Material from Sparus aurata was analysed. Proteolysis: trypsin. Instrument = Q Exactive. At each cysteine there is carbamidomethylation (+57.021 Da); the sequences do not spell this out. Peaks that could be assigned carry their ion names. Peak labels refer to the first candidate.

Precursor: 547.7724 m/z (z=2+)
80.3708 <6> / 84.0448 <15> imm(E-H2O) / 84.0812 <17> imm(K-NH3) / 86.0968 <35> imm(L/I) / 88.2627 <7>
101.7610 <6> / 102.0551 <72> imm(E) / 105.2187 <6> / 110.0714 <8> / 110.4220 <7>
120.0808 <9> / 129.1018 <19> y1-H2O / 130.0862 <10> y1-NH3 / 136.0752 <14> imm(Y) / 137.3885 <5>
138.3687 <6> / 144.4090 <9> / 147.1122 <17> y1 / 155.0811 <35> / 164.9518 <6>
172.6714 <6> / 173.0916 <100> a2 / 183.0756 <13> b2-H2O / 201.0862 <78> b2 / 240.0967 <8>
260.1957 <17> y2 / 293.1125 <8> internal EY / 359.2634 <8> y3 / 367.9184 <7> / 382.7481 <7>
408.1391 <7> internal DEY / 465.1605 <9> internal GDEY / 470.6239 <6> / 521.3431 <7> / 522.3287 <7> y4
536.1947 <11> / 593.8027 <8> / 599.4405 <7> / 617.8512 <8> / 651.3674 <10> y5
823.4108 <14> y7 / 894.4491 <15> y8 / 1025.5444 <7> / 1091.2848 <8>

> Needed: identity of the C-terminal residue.
Lysine, symbol K.

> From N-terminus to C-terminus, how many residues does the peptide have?
The peptide is 10 residues long.

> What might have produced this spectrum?
1) AEAGDEYVLK (confidence 0.99)

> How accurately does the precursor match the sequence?
m/z (calc) = 547.7719; error = +1.0 ppm.

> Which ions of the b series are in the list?
b2.

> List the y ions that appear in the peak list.
y1, y2, y3, y4, y5, y7 and y8.